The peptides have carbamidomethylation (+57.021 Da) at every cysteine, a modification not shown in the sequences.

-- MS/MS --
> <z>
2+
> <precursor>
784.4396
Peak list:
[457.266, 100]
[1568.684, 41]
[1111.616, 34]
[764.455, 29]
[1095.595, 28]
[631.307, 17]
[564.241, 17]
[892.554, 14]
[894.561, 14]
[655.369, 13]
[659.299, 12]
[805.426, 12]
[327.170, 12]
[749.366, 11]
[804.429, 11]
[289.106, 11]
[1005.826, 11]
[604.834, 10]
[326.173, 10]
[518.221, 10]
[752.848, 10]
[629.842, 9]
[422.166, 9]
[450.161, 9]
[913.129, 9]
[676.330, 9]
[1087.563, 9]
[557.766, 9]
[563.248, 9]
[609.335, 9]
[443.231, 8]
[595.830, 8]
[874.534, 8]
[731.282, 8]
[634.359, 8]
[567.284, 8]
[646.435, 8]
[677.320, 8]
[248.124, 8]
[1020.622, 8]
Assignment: LDGNYLKPPIPLDL
Estimated probability: 90%
Molecular formula: C74H118N16O21
Mass error: -0.7 ppm
Cleavages seen: 5 of 13
Protein: Prolargin (PRELP, P51888)
Position in protein: 357-370
Neutral mass: 1566.865 Da
Peptide ends: one end was not made by the enzyme
Order taken from the database: L1-Y5, P8-I10, L12-L14
Peaks accounted for:
| m/z | ion |
|---|---|
| 457.266 | y4 |
| 1111.616 | b10 |
| 764.455 | y7 |
| 892.554 | y8 |
| 659.299 | b6-NH3 |
| 804.429 | b7 |
| 604.834 | b11++ |
| 326.173 | internal PLD |
| 450.161 | internal DGNY |
| 676.330 | b6 |
| 563.248 | b5 |
| 595.830 | b11-H2O++ |
| 874.534 | y8-H2O |

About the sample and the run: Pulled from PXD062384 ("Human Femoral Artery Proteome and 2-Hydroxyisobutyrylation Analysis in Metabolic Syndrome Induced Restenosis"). This one is from Homo sapiens. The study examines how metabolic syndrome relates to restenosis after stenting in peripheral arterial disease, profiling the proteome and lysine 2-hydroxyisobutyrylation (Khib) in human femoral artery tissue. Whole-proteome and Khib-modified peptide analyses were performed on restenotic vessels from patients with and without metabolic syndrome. The peptides come from proteins digested with trypsin. Tandem mass spectra were obtained on timsTOF Pro. Fragments with a clear isotope pattern were recalculated as singly charged ions.